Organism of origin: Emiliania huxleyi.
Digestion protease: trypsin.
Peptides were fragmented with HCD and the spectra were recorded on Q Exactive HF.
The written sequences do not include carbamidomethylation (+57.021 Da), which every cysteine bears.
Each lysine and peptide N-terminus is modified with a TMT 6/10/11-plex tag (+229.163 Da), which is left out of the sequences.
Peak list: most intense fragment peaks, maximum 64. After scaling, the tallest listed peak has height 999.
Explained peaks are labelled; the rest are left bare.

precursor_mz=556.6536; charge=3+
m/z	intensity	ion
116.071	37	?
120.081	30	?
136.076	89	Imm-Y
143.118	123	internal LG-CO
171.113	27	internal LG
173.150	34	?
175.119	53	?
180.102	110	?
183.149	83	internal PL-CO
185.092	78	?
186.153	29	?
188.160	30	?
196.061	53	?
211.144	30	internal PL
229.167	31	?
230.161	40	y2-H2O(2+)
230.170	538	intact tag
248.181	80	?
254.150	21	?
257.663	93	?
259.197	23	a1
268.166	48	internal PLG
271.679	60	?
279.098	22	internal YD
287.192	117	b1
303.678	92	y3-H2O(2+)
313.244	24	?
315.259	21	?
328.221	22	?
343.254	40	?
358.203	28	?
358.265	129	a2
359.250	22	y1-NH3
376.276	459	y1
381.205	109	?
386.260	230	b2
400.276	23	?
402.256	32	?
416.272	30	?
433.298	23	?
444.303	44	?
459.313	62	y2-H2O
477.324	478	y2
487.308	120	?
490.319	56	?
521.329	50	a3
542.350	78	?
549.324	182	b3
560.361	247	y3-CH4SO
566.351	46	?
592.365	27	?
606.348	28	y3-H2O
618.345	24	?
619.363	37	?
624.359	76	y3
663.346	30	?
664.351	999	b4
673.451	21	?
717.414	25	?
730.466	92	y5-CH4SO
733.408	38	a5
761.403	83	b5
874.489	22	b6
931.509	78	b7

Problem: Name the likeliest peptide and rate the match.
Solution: GVYDPLGLM[Oxidation]TK
Confidence in the match: very strong, 99%